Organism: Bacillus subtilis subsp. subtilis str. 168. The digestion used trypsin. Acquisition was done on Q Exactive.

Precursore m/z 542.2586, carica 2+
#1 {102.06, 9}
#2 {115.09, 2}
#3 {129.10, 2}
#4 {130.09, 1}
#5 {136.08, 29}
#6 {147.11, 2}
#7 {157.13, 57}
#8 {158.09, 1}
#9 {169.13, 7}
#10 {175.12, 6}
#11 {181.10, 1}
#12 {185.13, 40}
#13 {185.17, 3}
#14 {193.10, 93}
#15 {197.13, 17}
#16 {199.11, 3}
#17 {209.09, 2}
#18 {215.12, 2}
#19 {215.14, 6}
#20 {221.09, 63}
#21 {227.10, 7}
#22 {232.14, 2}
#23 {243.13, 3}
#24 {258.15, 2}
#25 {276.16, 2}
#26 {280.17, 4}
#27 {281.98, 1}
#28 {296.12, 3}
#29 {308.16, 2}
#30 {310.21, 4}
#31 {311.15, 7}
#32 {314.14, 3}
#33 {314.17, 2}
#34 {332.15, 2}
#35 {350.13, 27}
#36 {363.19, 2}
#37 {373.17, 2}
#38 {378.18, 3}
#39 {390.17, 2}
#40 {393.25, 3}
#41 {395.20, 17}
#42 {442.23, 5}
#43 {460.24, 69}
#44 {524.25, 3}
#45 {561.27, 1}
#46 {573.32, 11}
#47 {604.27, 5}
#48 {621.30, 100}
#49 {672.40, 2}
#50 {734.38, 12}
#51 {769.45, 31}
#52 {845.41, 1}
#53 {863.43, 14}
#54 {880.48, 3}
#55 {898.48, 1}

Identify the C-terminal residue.
R (arginine).

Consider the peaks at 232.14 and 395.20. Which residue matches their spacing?
The observed gap, 163.06, agrees with the residue mass of tyrosine (Y), 163.06.

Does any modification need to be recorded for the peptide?
Nope.

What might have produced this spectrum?
GYEIPEYGR, confident

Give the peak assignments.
{"y1": 175.12, "y2": 232.14, "y3": 395.20, "y4": 524.25, "y5": 621.30, "y5++": 311.15, "y6": 734.38, "y7": 863.43, "b2": 221.09, "b3": 350.13, "y1-NH3": 158.09, "y2-NH3": 215.12, "y3-NH3": 378.18, "y5-NH3": 604.27, "a2": 193.10, "internal PE-CO": 199.11, "internal PE-H2O": 209.09, "internal EI-CO": 215.14, "internal PE": 227.10, "internal EI": 243.13, "internal PEY": 390.17, "immonium E": 102.06, "immonium Y": 136.08}

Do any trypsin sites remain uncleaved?
Zero missed sites.

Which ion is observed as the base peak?
The peak at m/z 621.30 is y5: the last 5 residues (PEYGR), charge 1+.